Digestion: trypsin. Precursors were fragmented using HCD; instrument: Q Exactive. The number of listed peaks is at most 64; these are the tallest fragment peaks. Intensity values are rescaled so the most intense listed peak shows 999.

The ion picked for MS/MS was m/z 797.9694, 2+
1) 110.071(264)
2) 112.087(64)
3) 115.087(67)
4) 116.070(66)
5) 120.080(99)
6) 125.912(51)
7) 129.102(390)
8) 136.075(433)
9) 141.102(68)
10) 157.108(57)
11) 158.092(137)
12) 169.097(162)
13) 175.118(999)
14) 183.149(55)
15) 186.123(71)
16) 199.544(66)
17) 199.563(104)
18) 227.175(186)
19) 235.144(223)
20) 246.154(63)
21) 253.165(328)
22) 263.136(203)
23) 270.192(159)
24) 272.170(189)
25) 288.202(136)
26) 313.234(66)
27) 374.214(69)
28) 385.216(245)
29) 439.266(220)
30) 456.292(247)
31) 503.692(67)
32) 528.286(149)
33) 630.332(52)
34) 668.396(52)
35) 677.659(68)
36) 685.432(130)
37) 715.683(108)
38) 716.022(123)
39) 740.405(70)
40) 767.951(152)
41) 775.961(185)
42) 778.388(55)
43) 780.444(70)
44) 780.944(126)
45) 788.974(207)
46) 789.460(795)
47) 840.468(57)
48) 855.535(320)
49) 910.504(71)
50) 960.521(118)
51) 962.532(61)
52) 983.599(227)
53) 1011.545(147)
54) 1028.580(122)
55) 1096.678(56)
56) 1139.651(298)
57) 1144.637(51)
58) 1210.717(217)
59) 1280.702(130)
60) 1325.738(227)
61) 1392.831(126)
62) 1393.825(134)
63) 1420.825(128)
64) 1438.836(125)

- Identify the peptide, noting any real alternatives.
  LRDNIQGITKPAIR 99%

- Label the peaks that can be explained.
  112.087 imm(R-NH3), 141.102 int PA-CO, 157.108 y1-H2O, 158.092 y1-NH3, 169.097 int PA, 175.118 y1, 253.165 b2-NH3, 270.192 b2, 288.202 y2, 385.216 b3, 439.266 y4-NH3, 456.292 y4, 668.396 y6-NH3, 685.432 y6, 740.405 b6, 788.974 prec-H2O²⁺, 789.460 prec-NH3²⁺, 855.535 y8, 910.504 b8, 983.599 y9, 1011.545 b9, 1096.678 y10, 1139.651 b10, 1210.717 y11, 1325.738 y12, 1392.831 a13, 1393.825 a13 13C, 1420.825 b13

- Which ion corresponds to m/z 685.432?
  What appears at m/z 685.432 is y6, namely the last 6 residues (TKPAIR), charge 1+.

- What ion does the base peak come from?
  m/z 175.118, ion y1, the last residue (R), charge 1+.